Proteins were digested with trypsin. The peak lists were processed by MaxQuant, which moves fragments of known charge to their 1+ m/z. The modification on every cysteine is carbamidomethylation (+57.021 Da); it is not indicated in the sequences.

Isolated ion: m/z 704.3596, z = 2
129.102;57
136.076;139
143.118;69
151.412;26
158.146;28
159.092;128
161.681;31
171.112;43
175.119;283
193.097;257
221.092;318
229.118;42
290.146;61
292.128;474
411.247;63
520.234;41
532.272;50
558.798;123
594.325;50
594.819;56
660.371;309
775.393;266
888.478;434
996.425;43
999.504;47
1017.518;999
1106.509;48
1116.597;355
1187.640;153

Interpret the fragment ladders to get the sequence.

The precursor appears at m/z 704.3596 with charge 2+; its neutral mass is 1406.705 Da.

Reading from the C-terminal end, the y series starts at water plus a proton (19.018):
y1 175.119: +156.101 = R
y2 290.146: +115.027 = D
y4 532.272: +242.126 = maybe E + L/I, or K + N; order not shown
y5 660.371: +128.099 = K
y6 775.393: +115.022 = D
y7 888.478: +113.085 = L/I
y8 1017.518: +129.040 = E
y9 1116.597: +99.079 = V
y10 1187.640: +71.043 = A
Delta (MH+ - last y): 220.07 = maybe G + Y; order not shown

The b ions, taken from the N-terminus, build up from a proton (1.007):
b2 221.092: +220.085 = maybe G + Y; order not shown
b3 292.128: +71.036 = A
b5 520.234: +228.106 = maybe D + L/I, or E + V, or M + P; order not shown

The steps fix (220.085 Da)AVELDK(242.126 Da)DR, where a mass stands for residues that they leave open. Any L could be I.

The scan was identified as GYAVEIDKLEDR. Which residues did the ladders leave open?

The gap of 220.085 is GY, calculated 220.085.
The gap of 242.126 is LE, calculated 242.127.
Whole peptide: calculated 1406.704 Da, measured 1406.705.

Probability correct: 99%
Ions assigned: 175.119 (y1+); 290.146 (y2+); 532.272 (y4+); 660.371 (y5+); 775.393 (y6+); 888.478 (y7+); 1017.518 (y8+); 1116.597 (y9+); 558.798 (y9++); 1187.640 (y10+); 594.325 (y10++); 221.092 (b2+); 292.128 (b3+); 520.234 (b5+); 999.504 (y8-H2O+); 193.097 (a2+); 143.118 (internal AV-CO); 171.112 (internal AV); 229.118 (internal VE); 136.076 (imm(Y))